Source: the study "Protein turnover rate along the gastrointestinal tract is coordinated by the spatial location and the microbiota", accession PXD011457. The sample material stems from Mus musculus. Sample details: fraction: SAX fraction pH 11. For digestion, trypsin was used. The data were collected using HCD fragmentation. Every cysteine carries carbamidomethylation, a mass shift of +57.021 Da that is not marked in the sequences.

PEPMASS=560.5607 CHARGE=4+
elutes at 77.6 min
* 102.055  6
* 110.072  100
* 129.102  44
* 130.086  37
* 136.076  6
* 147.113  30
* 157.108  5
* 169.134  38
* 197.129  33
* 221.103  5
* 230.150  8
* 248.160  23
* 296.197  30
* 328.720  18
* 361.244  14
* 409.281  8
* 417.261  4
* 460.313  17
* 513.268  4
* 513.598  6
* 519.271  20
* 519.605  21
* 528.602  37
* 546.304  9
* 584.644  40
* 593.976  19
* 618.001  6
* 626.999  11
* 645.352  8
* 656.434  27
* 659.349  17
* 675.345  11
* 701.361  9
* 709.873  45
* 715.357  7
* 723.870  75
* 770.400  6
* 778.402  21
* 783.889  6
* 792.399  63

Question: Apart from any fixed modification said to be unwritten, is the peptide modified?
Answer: No, there is none to report.

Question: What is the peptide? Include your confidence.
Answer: RFLEEATRVSQEHPVVLTK
How sure: very strong

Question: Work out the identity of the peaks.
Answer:
m/z 147.113: y1
m/z 248.160: y2
m/z 361.244: y3
m/z 460.313: y4
m/z 656.434: y6
m/z 328.720: y6^2
m/z 417.261: b3
m/z 546.304: b4
m/z 675.345: b5
m/z 659.349: b11^2
m/z 723.870: b12^2
m/z 792.399: b13^2
m/z 528.602: b13^3
m/z 593.976: b15^3
m/z 626.999: b16^3
m/z 129.102: y1-H2O
m/z 130.086: y1-NH3
m/z 230.150: y2-H2O
m/z 715.357: b12-NH3^2
m/z 783.889: b13-NH3^2
m/z 169.134: int PV-CO
m/z 197.129: int PV
m/z 296.197: int PVV
m/z 409.281: int PVVL
m/z 102.055: immonium E
m/z 110.072: immonium H

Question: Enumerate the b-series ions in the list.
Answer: b3, b4, b5, b11, b12, b13, b15 and b16.

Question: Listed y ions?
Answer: y1, y2, y3, y4 and y6.

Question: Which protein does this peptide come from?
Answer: Carbamoyl-phosphate synthase [ammonia], mitochondrial (Cps1, Q8C196), residues 1150 to 1168.